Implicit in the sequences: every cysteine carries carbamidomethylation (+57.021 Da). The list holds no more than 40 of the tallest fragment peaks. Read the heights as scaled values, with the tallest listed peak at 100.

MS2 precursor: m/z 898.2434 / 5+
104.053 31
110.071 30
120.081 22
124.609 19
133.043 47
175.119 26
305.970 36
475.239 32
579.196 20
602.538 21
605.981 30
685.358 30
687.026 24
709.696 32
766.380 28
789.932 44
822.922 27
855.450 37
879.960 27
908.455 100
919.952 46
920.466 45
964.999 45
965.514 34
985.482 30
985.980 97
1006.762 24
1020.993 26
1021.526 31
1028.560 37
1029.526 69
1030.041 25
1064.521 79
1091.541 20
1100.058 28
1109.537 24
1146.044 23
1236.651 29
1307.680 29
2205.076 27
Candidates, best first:
1) CPSIILHDRLYYLNGIECAASAMEMSAIAAHNAALLAYHR, probability 90%
PTMs: only the fixed ones
Chemical formula: C196H308N56O57S4
Monoisotopic mass: 4486.1807 Da
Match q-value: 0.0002
Species: Homo sapiens
Neutral mass: 4486.181 Da
Ion assignments: 104.053 imm. M | 110.071 imm. H | 133.043 a_1 | 175.119 y_1 | 475.239 y_3 | 605.981 b_15^3 | 766.380 b_12^2 | 789.932 y_15^2 | 822.922 b_13^2 | 855.450 y_16^2 | 879.960 b_14^2 | 908.455 b_15^2 | 919.952 y_17^2 | 964.999 b_16^2 | 985.482 y_18^2 | 1020.993 y_19^2 | 1028.560 y_9 | 1029.526 b_17^2 | 1064.521 y_20^2 | 1091.541 y_21-NH3^2 | 1100.058 y_21^2 | 1109.537 b_18^2 | 1236.651 y_11 | 1307.680 y_12

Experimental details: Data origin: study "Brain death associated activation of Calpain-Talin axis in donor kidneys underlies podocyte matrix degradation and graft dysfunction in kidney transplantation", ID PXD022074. Biological source: Homo sapiens. Recorded for this sample: run type: fraction series; material: kidney cortex biopsy, pooled; fraction: gel slice 13. Protease used: trypsin. Data acquired on Q Exactive HF.